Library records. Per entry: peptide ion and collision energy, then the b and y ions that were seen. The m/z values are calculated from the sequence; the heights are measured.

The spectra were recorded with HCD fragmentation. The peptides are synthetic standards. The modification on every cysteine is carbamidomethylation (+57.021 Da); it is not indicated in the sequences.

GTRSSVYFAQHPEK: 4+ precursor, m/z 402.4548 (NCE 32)
(147.1128) 51.32 (y1)
(158.0924) 7.62 (b3++)
(159.0764) 10.50 (b2)
(187.1077) 4.61 (y3++)
(276.1554) 12.28 (y2)
(315.1775) 15.95 (b3)
(319.6665) 3.50 (y5++)
(355.1850) 30.30 (y6++)
(373.2082) 100.00 (y3)
(376.1903) 9.41 (b7++)
(402.5365) 13.00 (y10+++)
(428.7192) 38.55 (y7++)
(485.2431) 8.21 (b9++)
(489.2416) 76.46 (b5)
(510.2671) 35.84 (y4)
(588.3100) 83.84 (b6)
(638.3256) 12.89 (y5)
(709.3628) 73.73 (y6)
(751.3734) 5.28 (b7)
(856.4312) 24.32 (y7)

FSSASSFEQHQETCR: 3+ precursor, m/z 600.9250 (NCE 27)
(175.1190) 15.00 (y1)
(235.1077) 37.40 (b2)
(322.1397) 6.65 (b3)
(393.1768) 6.41 (b4)
(617.7671) 15.49 (y9++)
(661.2831) 29.17 (y10++)
(683.2889) 7.39 (b12++)
(693.2985) 18.10 (y5)
(704.7991) 69.34 (y11++)
(740.3177) 35.21 (y12++)
(783.8337) 100.00 (y13++)
(827.3497) 70.36 (y14++)

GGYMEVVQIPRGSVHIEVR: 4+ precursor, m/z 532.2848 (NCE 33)
(175.1190) 10.46 (y1)
(274.1874) 17.83 (y2)
(278.1135) 31.35 (b3)
(327.1901) 11.47 (y5++)
(383.8878) 3.26 (y10+++)
(403.2299) 7.18 (y3)
(421.5825) 2.04 (y11+++)
(464.2686) 10.23 (y12+++)
(497.2914) 35.84 (y13+++)
(516.3140) 15.23 (y4)
(530.3143) 15.77 (y14+++)
(573.3284) 5.95 (y15+++)
(575.3280) 51.51 (y10++)
(631.8701) 44.80 (y11++)
(653.3729) 6.74 (y5)
(695.8993) 99.37 (y12++)
(745.4335) 100.00 (y13++)
(794.9677) 58.01 (y14++)
(859.4890) 28.69 (y15++)

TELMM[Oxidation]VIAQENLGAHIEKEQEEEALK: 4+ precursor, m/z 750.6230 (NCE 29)
(147.1128) 32.15 (y1)
(231.0975) 100.00 (b2)
(260.1969) 13.26 (y2)
(331.2340) 10.20 (y3)
(344.1816) 61.87 (b3)
(475.2221) 10.72 (b4)
(552.2826) 10.19 (y9++)
(589.3192) 7.58 (y5)
(613.3145) 12.21 (y16+++)
(616.8039) 8.15 (y10++)
(622.2575) 11.77 (b5)
(673.3459) 13.01 (y11++)
(718.3618) 16.83 (y6)
(722.6940) 30.00 (y19+++)
(741.8754) 55.37 (y12++)
(760.3887) 35.16 (y20+++)
(777.3939) 13.79 (y13++)
(793.4114) 16.32 (y21+++)
(805.9047) 34.16 (y14++)
(842.4233) 18.92 (y22+++)
(846.4203) 11.05 (y7)
(862.4467) 17.66 (y15++)
(919.4681) 41.89 (y16++)
(983.9894) 41.99 (y17++)
(1048.0188) 17.81 (y18++)
(1083.5374) 82.37 (y19++)
(1140.0793) 29.79 (y20++)
(1141.5614) 19.41 (b20++)
(1189.6135) 14.47 (y21++)

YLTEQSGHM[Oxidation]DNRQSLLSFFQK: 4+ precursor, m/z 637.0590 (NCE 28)
(147.1128) 4.48 (y1)
(275.1714) 1.81 (y2)
(277.1547) 18.73 (b2)
(378.2024) 1.84 (b3)
(422.2398) 1.52 (y3)
(569.3082) 1.23 (y4)
(589.6263) 1.06 (y14+++)
(608.6334) 0.72 (y15+++)
(656.3402) 2.94 (y5)
(680.3303) 5.91 (y17+++)
(684.3751) 17.08 (y11++)
(723.3445) 7.71 (y18+++)
(741.8886) 2.28 (y12++)
(757.0270) 100.00 (y19+++)
(757.6882) 90.77 (b19+++)
(769.4243) 2.50 (y6)
(794.7217) 13.79 (y20+++)
(815.4063) 2.54 (y13++)
(883.9358) 1.09 (y14++)
(912.4465) 2.79 (y15++)
(955.9625) 3.76 (y16++)
(1019.9918) 2.71 (y17++)
(1062.4944) 1.54 (b18++)

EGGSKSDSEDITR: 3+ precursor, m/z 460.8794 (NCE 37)
(175.1190) 48.49 (y1)
(187.0713) 2.53 (b2)
(195.1290) 3.96 (y3++)
(276.1666) 79.59 (y2)
(389.2507) 73.73 (y3)
(418.1932) 6.68 (y7++)
(459.2198) 4.17 (b5)
(504.2776) 100.00 (y4)
(633.3203) 19.37 (y5)
(720.3522) 15.69 (y6)
(835.3792) 7.33 (y7)
(922.4113) 18.96 (y8)

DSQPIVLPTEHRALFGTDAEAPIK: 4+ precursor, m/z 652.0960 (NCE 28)
(147.1128) 3.60 (y1)
(203.0663) 10.24 (b2)
(331.1248) 8.67 (b3)
(357.2496) 7.49 (y3)
(422.7242) 1.10 (y8++)
(428.2867) 7.93 (y4)
(541.2617) 1.79 (b5)
(557.3293) 4.24 (y5)
(609.3117) 2.11 (b11++)
(618.3232) 15.87 (y17+++)
(628.3665) 6.19 (y6)
(656.0179) 7.95 (y18+++)
(689.0407) 5.25 (y19+++)
(694.8802) 1.63 (y13++)
(726.7354) 5.65 (y20+++)
(743.3934) 5.28 (y7)
(753.4141) 4.57 (b7)
(759.0864) 100.00 (y21+++)
(763.4097) 6.25 (y14++)
(820.4237) 1.44 (b23+++)
(827.9310) 2.21 (y15++)
(878.4548) 7.16 (y16++)
(901.4625) 3.16 (y9)
(926.9813) 62.26 (y17++)
(983.5233) 18.21 (y18++)
(1033.0575) 27.17 (y19++)
(1048.5310) 1.72 (y10)
(1089.5995) 2.64 (y20++)

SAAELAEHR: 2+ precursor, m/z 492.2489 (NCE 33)
(159.0764) 75.54 (b2)
(175.1190) 27.56 (y1)
(230.1135) 35.47 (b3)
(256.6324) 2.15 (y4++)
(312.1779) 43.51 (y2)
(313.1745) 16.54 (y5++)
(359.1561) 20.02 (b4)
(377.6957) 7.78 (y6++)
(413.2143) 21.78 (y7++)
(441.2205) 29.35 (y3)
(448.7329) 6.35 (y8++)
(472.2402) 2.83 (b5)
(512.2576) 93.70 (y4)
(625.3416) 100.00 (y5)
(754.3842) 65.87 (y6)
(825.4213) 79.83 (y7)
(896.4584) 2.99 (y8)

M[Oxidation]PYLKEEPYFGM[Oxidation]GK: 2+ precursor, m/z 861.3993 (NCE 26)
(204.1343) 26.15 (y2)
(245.0954) 32.13 (b2)
(351.1697) 6.71 (y3)
(408.1588) 23.06 (b3)
(408.1911) 29.91 (y4)
(408.1915) 29.91 (y7++)
(521.2429) 52.00 (b4)
(555.2595) 21.98 (y5)
(649.3378) 21.95 (b5)
(657.8235) 11.22 (y11++)
(739.3552) 62.35 (y12++)
(778.3804) 8.39 (b6)
(787.8816) 22.27 (y13++)
(815.3756) 100.00 (y7)
(907.4230) 56.69 (b7)
(944.4182) 35.33 (y8)
(1073.4608) 71.63 (y9)
(1201.5558) 56.88 (y10)
(1314.6075) 40.53 (b10)
(1314.6399) 40.53 (y11)
(1477.7031) 9.89 (y12)

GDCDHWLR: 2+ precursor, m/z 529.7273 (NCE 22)
(175.1190) 20.24 (y1)
(288.2030) 18.14 (y2)
(306.1743) 11.21 (y4++)
(443.7031) 100.00 (y6++)
(448.1133) 4.96 (b4)
(474.2823) 24.80 (y3)
(501.2165) 17.07 (y7++)
(585.1722) 14.39 (b5)
(611.3412) 23.60 (y4)
(726.3682) 14.56 (y5)
(771.2515) 9.60 (b6)
(884.3356) 10.99 (b7)
(886.3988) 4.50 (y6)

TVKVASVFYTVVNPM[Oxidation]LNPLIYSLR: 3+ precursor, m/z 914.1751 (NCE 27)
(175.1190) 3.13 (y1)
(201.1234) 9.36 (b2)
(329.2183) 3.10 (b3)
(375.2350) 8.09 (y3)
(416.7500) 2.99 (b8++)
(428.2867) 4.77 (b4)
(431.2633) 6.37 (y7++)
(498.2816) 6.87 (b9++)
(499.3239) 6.58 (b5)
(538.2984) 24.71 (y4)
(548.8055) 17.07 (b10++)
(586.3559) 3.55 (b6)
(598.3397) 4.48 (b11++)
(618.3445) 2.34 (y10++)
(647.8739) 4.67 (b12++)
(651.3824) 8.81 (y5)
(666.8708) 100.00 (y11++)
(685.4243) 12.28 (b7)
(723.8923) 15.78 (y12++)
(764.4665) 2.99 (y6)
(832.4927) 11.63 (b8)
(861.5193) 45.90 (y7)
(975.5622) 26.73 (y8)
(995.5560) 12.71 (b9)
(1028.5504) 4.44 (y17++)
(1088.6462) 17.27 (y9)
(1096.6038) 14.37 (b10)
(1195.6721) 9.74 (b11)
(1235.6816) 5.00 (y10)
(1294.7406) 9.56 (b12)
(1332.7344) 54.88 (y11)
(1408.7834) 11.76 (b13)
(1446.7773) 21.70 (y12)
(1545.8457) 6.29 (y13)

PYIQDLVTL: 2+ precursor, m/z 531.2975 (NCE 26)
(132.1019) 32.91 (y1)
(233.1496) 100.00 (y2)
(261.1234) 8.50 (b2)
(374.2074) 5.90 (b3)
(502.2660) 11.47 (b4)
(617.2930) 28.88 (b5)
(730.3770) 41.38 (b6)
(829.4454) 39.50 (b7)
(930.4931) 14.81 (b8)

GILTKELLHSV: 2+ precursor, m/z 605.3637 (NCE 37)
(118.0863) 12.26 (y1)
(171.1128) 82.42 (b2)
(205.1183) 34.25 (y2)
(284.1969) 34.96 (b3)
(342.1772) 100.00 (y3)
(385.2445) 25.78 (b4)
(413.2451) 13.23 (y7++)
(455.2613) 28.03 (y4)
(463.7689) 10.14 (y8++)
(568.3453) 20.30 (y5)
(642.3821) 31.47 (b6)
(697.3879) 36.94 (y6)
(755.4662) 48.05 (b7)
(825.4828) 35.08 (y7)
(868.5502) 34.06 (b8)
(926.5306) 47.24 (y8)
(1039.6146) 16.43 (y9)